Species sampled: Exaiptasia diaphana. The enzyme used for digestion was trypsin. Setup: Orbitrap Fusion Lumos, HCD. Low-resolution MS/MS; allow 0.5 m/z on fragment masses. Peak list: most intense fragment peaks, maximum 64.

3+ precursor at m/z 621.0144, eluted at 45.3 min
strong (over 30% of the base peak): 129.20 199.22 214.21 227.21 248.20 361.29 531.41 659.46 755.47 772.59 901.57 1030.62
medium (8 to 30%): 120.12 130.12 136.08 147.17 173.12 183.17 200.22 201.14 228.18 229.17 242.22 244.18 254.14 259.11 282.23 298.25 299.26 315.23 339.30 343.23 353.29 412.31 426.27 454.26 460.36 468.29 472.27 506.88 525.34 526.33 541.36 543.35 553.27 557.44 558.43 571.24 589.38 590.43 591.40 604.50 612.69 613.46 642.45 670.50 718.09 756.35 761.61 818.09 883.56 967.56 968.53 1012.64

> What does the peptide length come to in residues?
Its length is 17 residues.

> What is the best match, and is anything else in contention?
ILLSPLKEPDPDAEPVK
Estimated confidence: confident

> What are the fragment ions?
a2 = 199.22 | b4 2+ = 214.21 | y1-H2O = 129.20 | b2 = 227.21 | y7 = 755.47 | y3 = 343.23 | y9 = 967.56 | y13 2+ = 718.09 | y1 = 147.17 | y7 isotope = 756.35 | y4 = 472.27 | y15 2+ = 818.09 | y2-NH3 = 229.17 | y14 2+ = 761.61 | y9 isotope = 968.53 | y5-H2O = 525.34 | y4-H2O = 454.26 | y5 = 543.35

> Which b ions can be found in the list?
b2 and b4.

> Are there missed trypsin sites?
1, located after K7.